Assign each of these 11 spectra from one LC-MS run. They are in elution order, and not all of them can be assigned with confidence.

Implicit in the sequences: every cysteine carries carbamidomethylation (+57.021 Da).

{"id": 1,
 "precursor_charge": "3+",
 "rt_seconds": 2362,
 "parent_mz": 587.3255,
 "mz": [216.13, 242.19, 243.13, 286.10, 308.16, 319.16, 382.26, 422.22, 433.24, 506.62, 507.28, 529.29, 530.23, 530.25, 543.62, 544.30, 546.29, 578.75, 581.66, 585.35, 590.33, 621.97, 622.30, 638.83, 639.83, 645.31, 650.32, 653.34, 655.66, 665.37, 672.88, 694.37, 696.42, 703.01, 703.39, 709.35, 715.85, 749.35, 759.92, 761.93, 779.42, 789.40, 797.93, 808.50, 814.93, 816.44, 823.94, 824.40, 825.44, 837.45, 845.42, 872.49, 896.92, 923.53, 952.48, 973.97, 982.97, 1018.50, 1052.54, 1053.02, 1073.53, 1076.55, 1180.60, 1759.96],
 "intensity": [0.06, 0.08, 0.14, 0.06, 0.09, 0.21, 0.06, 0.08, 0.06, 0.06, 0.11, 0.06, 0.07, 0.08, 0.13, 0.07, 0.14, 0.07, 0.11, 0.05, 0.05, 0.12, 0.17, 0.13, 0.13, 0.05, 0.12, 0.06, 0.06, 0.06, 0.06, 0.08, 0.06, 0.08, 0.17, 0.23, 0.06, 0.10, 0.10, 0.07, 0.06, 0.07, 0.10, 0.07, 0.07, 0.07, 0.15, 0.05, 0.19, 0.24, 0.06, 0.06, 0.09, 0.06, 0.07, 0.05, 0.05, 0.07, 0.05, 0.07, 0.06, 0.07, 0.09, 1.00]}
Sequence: IEIKPQVDKYNIN(+0.98)GK 80% or IEIKPQVDKYN(+0.98)INGK 15%
The site of the modification is ambiguous.
Protein match: Adenosylhomocysteinase (ahcY, A5FJK3) | Protein positions: 326-340
Identified fragments for the leading candidate: 319.16 is y3; 546.29 is y5; 709.35 is y6; 837.45 is y7; 952.48 is y8; 638.83 is y11++; 506.62 is y13+++; 823.94 is y14++; 243.13 is b2; 808.50 is b7; 923.53 is b8; 694.37 is y12-NH3++; 814.93 is y14-H2O++; 581.66 is precursor-NH3+++; 1759.96 is precursor

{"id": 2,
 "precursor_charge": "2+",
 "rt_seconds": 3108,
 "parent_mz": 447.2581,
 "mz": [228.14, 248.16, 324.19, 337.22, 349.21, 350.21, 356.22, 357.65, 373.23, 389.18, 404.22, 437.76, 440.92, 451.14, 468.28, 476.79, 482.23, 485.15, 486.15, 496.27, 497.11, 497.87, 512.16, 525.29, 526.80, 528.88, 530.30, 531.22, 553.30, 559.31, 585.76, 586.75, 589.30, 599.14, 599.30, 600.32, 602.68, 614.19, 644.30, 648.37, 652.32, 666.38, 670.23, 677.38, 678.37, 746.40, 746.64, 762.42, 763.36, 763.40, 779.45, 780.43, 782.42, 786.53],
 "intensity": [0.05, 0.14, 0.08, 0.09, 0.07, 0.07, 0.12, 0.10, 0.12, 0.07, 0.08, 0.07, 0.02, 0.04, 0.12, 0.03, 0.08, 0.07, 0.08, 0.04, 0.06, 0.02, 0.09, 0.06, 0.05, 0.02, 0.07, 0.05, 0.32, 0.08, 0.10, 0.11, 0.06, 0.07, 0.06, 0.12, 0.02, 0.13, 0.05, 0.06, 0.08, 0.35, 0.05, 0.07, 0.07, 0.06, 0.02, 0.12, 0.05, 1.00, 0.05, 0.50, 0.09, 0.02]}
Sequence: INLGFTTK 99%
Chemical formula: C41H68N10O12 | Termini: one end was not made by the enzyme | Order not fixed by the main ion series: T7-K8
Identified fragments: 248.16 is y2; 349.21 is y3; 496.27 is y4; 553.30 is y5; 666.38 is y6; 780.43 is y7; 228.14 is b2; 648.37 is y6-H2O; 762.42 is y7-H2O; 763.40 is y7-NH3; 324.19 is b3-NH3

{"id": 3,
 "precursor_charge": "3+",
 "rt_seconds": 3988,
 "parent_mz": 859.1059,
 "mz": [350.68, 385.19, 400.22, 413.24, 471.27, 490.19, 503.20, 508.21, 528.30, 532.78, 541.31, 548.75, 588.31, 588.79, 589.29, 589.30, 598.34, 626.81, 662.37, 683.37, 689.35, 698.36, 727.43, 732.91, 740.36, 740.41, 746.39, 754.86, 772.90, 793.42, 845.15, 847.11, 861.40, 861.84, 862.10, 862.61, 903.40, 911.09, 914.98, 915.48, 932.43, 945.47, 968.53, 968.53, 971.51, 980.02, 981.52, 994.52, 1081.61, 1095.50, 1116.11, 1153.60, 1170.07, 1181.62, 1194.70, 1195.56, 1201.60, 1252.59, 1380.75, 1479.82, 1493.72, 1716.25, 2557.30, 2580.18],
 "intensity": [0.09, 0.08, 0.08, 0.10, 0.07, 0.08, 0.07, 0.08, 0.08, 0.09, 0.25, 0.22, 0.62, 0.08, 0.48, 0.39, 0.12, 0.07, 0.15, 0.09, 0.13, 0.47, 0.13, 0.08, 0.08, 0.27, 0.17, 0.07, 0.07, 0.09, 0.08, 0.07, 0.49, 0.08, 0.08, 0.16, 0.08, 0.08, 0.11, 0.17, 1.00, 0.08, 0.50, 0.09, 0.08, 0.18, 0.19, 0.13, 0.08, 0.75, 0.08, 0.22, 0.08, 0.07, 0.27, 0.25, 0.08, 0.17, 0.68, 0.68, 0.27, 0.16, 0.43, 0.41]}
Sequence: RNTLVNGGGVILEGVYADGTPNTTR picked at isotope +1 85%
Chemical formula: C109H180N34O38 | Protein match: SusC-like TonB-dependent receptor (Fjoh_0403, A5FMY7) | Protein positions: 954-978 | Order not fixed by the main ion series: R1-V10, P21-R25
Identified fragments: 588.31 is y5; 689.35 is y6; 861.40 is y8; 932.43 is y9; 1095.50 is y10; 1493.72 is y14; 968.53 is b10; 1081.61 is b11; 541.31 is b11++; 1194.70 is b12; 662.37 is b13++; 1380.75 is b14; 1479.82 is b15; 740.41 is b15++; 914.98 is b18++; 588.79 is y11-H2O++; 413.24 is internal ILEG; 589.29 is y11-H2O++ iso1; 915.48 is b18++ iso1

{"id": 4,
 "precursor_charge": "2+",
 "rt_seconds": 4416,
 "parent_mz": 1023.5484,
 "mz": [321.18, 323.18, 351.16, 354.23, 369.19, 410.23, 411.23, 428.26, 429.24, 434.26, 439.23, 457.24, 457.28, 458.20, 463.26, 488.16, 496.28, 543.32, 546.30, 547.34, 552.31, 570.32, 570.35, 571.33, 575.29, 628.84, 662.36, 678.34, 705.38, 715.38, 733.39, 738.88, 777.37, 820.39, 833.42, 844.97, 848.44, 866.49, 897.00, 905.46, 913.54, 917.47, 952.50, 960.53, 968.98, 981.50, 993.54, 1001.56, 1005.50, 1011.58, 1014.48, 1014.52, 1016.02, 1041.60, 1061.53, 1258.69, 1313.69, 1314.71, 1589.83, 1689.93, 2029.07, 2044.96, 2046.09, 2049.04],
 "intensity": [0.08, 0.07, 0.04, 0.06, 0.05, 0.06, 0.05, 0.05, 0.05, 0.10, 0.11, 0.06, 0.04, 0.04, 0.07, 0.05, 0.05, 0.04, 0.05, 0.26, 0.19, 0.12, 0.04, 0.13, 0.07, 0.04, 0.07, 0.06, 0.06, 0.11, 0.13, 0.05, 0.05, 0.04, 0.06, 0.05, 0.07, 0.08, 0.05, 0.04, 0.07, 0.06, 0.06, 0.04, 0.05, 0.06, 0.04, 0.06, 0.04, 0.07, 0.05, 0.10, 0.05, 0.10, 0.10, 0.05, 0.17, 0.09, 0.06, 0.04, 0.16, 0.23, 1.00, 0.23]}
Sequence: GAAASVLYGSQGAN(-17.03)GVILLSSK 35%
Identified fragments: 321.18 is y3; 434.26 is y4; 547.34 is y5; 913.54 is y9; 1041.60 is y11; 628.84 is y13++; 1313.69 is y14; 738.88 is y15++; 1589.83 is y16; 844.97 is y17++; 457.24 is b6; 570.32 is b7; 733.39 is b8; 1005.50 is b11; 439.23 is b6-H2O; 552.31 is b7-H2O; 715.38 is b8-H2O; 429.24 is a6; 2046.09 is precursor; 463.26 is internal SVLY

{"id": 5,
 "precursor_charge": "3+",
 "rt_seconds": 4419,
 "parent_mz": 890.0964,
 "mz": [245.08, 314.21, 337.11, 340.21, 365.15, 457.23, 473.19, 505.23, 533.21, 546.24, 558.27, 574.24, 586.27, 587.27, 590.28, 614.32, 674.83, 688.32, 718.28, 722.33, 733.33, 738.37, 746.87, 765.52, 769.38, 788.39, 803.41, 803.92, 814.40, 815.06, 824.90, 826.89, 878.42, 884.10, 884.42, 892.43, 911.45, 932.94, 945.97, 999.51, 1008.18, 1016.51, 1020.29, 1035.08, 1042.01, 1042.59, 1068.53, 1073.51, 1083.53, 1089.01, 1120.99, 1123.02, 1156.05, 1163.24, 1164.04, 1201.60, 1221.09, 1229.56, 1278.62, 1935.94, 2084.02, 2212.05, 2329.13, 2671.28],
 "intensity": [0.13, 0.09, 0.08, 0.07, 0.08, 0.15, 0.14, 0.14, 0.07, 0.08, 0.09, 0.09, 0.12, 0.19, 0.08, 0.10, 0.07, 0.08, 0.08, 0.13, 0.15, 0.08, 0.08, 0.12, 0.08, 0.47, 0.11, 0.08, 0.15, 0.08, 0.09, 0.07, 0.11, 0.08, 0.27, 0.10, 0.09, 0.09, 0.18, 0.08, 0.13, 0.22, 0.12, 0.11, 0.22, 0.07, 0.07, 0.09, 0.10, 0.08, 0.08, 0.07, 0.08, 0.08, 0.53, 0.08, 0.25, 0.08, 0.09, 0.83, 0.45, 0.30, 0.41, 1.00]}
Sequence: IDIDEFNN(+0.98)TIEHPILDPSVTDNR 85%
Chemical formula: C115H178N30O43 | Order not fixed by the main ion series: I1-I3, N8-T9, E11-I14, L15-D16, P17-V19, T20-R23
Identified fragments: 505.23 is y4; 788.39 is y7; 1016.51 is y9; 746.87 is y13++; 803.41 is y14++; 911.45 is y16++; 1935.94 is y17; 1042.01 is y18++; 2212.05 is y19; 1164.04 is y20++; 457.23 is b4; 586.27 is b5; 733.33 is b6; 826.89 is b14++; 587.27 is y5-NH3; 738.37 is y13-NH3++; 1073.51 is b19-H2O++; 314.21 is a3; 558.27 is a5; 884.10 is precursor-H2O+++; 884.42 is precursor-NH3+++; 245.08 is internal DE; 473.19 is internal DIDE

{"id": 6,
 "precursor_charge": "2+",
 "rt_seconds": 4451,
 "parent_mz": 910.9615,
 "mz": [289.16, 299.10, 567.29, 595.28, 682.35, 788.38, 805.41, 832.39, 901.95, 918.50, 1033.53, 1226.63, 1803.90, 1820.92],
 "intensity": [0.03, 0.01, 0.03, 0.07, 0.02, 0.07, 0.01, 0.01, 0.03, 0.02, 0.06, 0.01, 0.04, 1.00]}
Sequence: NTIEHPILDPSVTDNR 90%
Chemical formula: C77H125N23O28 | Termini: one end was not made by the enzyme | Order not fixed by the main ion series: N1-E4, P6-I7, P10-D14, N15-R16
Identified fragments: 289.16 is y2; 788.38 is y7; 1226.63 is y11; 682.35 is y12++; 595.28 is b5; 805.41 is b7; 918.50 is b8; 1033.53 is b9; 567.29 is a5; 901.95 is precursor-H2O++; 1820.92 is precursor

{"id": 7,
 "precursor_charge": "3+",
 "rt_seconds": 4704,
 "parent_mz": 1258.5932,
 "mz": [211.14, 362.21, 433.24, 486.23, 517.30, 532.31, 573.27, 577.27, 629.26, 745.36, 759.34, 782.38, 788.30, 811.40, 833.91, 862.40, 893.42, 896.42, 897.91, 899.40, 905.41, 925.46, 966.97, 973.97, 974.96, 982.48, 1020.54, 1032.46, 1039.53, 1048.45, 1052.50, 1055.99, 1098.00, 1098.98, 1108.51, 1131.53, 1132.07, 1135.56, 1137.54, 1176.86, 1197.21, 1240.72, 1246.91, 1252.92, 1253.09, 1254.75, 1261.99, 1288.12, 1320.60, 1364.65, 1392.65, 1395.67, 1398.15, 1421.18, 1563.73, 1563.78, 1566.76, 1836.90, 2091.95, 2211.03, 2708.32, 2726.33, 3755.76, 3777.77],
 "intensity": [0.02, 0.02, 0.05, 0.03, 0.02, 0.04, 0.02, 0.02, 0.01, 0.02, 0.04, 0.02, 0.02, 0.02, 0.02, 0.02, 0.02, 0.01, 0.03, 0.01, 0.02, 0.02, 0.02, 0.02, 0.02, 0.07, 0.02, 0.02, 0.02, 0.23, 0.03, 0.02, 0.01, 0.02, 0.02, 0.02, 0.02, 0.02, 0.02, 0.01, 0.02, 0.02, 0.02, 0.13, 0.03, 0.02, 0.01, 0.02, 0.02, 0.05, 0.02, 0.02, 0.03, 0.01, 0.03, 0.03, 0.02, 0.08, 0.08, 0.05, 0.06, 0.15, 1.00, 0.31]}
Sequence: LAWDSWSAMPYDATTIQTATPATLEAGNDYVAQSK 90%
Chemical formula: C167H249N41O57S | Protein match: SusC/RagA family TonB-linked outer membrane protein (BKM63_00020, A0A1J7BYC7) | Protein positions: 503-537 | Termini: one end was not made by the enzyme | Order not fixed by the main ion series: L1-A2, W3-D4, S7-M9, P10-T15, I16-Q17, T18-T20, P21-A22, T23-E25, A26-Y30, A32-K35
Identified fragments: 433.24 is y4; 532.31 is y5; 1052.50 is y10; 1395.67 is y13; 1563.78 is y15; 782.38 is y15++; 1836.90 is y18; 1039.53 is y20++; 2726.33 is y26; 1197.21 is y33+++; 486.23 is b4; 573.27 is b5; 759.34 is b6; 1048.45 is b9; 2211.03 is b20; 973.97 is y19-H2O++; 1132.07 is y22-NH3++; 2708.32 is y26-H2O; 899.40 is b8-H2O; 2091.95 is b19-H2O; 1252.92 is precursor-NH3+++

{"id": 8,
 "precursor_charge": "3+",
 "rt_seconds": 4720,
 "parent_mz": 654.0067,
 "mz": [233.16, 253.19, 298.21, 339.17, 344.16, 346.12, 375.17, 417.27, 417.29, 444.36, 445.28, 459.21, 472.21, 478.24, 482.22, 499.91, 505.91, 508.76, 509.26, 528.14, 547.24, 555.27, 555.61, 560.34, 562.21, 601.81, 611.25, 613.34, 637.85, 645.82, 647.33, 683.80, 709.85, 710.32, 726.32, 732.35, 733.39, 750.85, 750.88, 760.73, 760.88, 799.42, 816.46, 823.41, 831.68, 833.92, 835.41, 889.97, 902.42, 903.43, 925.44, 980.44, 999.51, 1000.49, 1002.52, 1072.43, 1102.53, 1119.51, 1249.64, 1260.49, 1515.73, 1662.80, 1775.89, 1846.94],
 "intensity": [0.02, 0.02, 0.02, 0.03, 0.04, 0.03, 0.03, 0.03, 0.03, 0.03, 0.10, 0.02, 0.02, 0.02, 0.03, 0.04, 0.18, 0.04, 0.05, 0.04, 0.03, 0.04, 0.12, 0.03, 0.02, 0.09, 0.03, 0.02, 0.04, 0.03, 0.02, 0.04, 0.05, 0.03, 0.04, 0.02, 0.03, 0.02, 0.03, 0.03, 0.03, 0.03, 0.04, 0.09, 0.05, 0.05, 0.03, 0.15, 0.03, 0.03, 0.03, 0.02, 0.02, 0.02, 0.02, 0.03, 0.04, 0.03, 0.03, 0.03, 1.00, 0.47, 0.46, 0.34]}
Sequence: LAIFPESWEAWADLRR 99%
Chemical formula: C92H134N24O24 | Protein match: RagB/SusD domain protein (Fjoh_2044, A5FI96) | Protein positions: 454-469 | Termini: one end was not made by the enzyme | Order not fixed by the main ion series: E6-S7, E9-A10, W11-R16
Identified fragments: 816.46 is y6; 508.76 is y8++; 601.81 is y9++; 709.85 is y11++; 1515.73 is y12; 1662.80 is y13; 1775.89 is y14; 1846.94 is y15; 298.21 is b3; 445.28 is b4; 613.34 is y5-NH3; 799.42 is y6-NH3; 999.51 is y8-NH3; 823.41 is y13-NH3++; 417.29 is a4

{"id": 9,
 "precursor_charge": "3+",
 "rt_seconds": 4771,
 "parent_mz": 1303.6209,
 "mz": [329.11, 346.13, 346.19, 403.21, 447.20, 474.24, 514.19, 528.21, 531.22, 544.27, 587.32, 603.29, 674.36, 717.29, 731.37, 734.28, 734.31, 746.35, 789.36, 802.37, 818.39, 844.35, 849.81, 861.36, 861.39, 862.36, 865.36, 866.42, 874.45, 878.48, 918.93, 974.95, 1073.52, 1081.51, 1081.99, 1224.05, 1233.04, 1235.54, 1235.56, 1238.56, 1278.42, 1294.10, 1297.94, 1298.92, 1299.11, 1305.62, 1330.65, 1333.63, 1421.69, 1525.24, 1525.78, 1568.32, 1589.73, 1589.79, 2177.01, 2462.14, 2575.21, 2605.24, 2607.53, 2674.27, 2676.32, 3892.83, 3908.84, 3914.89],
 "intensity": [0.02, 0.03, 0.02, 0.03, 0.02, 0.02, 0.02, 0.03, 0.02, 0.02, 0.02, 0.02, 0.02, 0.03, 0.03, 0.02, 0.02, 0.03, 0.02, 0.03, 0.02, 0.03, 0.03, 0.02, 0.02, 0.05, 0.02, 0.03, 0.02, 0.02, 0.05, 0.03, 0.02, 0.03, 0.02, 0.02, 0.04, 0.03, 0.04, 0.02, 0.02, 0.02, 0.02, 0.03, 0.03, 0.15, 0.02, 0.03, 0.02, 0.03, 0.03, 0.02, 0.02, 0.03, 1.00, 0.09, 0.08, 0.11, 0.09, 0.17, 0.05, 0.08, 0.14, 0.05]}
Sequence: GNSSVSN(+0.98)SQPLYVIDGIPMLNSGSGQPNDTFGSLAGGNR 40% or GN(+0.98)SSVSNSQPLYVIDGIPMLNSGSGQPNDTFGSLAGGNR 35% or GNSSVSNSQPLYVIDGIPMLNSGSGQPNDTFGSLAGGNR picked at isotope +1 10%
Protein match: TonB-linked outer membrane protein, SusC/RagA family (SAMN05444388_10228, A0A1M5IBV6) | Protein positions: 167-205
Identified fragments for the leading candidate: 403.21 is y4; 474.24 is y5; 587.32 is y6; 674.36 is y7; 731.37 is y8; 1305.62 is y13; 789.36 is y16++; 861.39 is y18++; 974.95 is y20++; 2177.01 is y22; 2462.14 is y25; 2575.21 is y26; 2674.27 is y27; 346.13 is b4; 734.31 is b8; 862.36 is b9; 1235.56 is b12; 329.11 is b4-NH3; 844.35 is b9-H2O; 1297.94 is precursor-NH3+++; 3908.84 is precursor

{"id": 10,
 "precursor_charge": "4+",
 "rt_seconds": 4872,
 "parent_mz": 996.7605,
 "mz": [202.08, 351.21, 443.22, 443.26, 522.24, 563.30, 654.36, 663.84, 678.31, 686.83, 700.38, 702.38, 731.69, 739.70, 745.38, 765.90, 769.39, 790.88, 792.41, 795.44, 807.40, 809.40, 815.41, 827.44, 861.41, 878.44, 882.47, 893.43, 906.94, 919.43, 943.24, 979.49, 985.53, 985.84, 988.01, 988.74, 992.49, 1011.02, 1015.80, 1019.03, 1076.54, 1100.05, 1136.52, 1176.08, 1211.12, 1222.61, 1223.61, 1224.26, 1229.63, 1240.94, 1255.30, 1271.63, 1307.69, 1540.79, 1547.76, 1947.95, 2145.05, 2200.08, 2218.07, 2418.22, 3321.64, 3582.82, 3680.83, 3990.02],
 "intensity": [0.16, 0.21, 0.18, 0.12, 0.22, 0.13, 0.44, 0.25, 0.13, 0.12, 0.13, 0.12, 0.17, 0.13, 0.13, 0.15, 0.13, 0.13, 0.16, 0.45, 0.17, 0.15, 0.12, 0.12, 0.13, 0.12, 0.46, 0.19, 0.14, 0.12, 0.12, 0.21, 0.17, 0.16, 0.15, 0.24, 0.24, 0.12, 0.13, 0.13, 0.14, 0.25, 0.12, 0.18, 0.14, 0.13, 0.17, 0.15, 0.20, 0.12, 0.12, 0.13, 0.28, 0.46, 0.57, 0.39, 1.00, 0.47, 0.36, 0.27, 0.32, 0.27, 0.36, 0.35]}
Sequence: TTVTNFGLAHVANVDPFYNTALAGSNPNLTSPLSFGFK picked at isotope +1 50% or TTVTNFGLAHVANVDPFYNTALAGSN(+0.98)PNLTSPLSFGFK 5%
Identified fragments for the leading candidate: 351.21 is y3; 795.44 is y7; 882.47 is y8; 1307.69 is y12; 654.36 is y12++; 1100.05 is y21++; 663.84 is b13++; 1540.79 is b15; 1947.95 is b18; 2418.22 is b23; 702.38 is y13-H2O++; 1547.76 is y15-H2O; 2145.05 is b20-H2O; 1229.63 is b24-NH3++; 522.24 is internal PFYN

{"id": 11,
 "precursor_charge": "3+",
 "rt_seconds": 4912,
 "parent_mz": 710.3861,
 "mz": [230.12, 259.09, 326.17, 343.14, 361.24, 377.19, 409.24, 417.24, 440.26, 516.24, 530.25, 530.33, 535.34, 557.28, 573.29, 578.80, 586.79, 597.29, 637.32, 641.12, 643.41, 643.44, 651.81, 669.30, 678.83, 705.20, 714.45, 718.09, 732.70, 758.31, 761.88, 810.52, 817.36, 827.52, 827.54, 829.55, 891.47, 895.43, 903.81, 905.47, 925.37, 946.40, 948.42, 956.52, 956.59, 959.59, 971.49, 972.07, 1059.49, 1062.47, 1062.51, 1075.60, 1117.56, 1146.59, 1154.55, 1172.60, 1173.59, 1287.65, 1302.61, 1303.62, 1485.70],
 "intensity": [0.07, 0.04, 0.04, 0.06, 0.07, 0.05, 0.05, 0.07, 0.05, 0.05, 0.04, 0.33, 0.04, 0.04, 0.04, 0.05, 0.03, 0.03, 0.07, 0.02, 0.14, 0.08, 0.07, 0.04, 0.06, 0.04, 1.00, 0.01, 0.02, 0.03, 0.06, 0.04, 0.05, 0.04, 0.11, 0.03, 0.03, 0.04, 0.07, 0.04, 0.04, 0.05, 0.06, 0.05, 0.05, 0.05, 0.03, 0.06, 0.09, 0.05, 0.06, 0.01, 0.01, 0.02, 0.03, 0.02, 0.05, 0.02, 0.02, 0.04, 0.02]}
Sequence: KLDESDEELLELAIIELR picked at isotope +1 99%
Chemical formula: C93H158N22O34 | Protein match: UvrABC system protein C (uvrC, A5FM03) | Protein positions: 291-308 | Order not fixed by the main ion series: K1-S5, D6-E7, E16-R18
Identified fragments: 417.24 is y3; 530.33 is y4; 643.41 is y5; 714.45 is y6; 827.54 is y7; 956.59 is y8; 535.34 is y9++; 573.29 is b5; 817.36 is b7; 946.40 is b8; 1059.49 is b9; 530.25 is b9++; 586.79 is b10++; 1485.70 is b13; 810.52 is y7-NH3; 1154.55 is b10-H2O; 259.09 is internal EE

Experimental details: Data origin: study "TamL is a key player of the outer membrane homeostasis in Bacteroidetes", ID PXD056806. Species of origin: Flavobacterium johnsoniae. Sample details: medium: CYE medium. Digestion was done with trypsin. Tandem mass spectra were obtained on timsTOF Pro.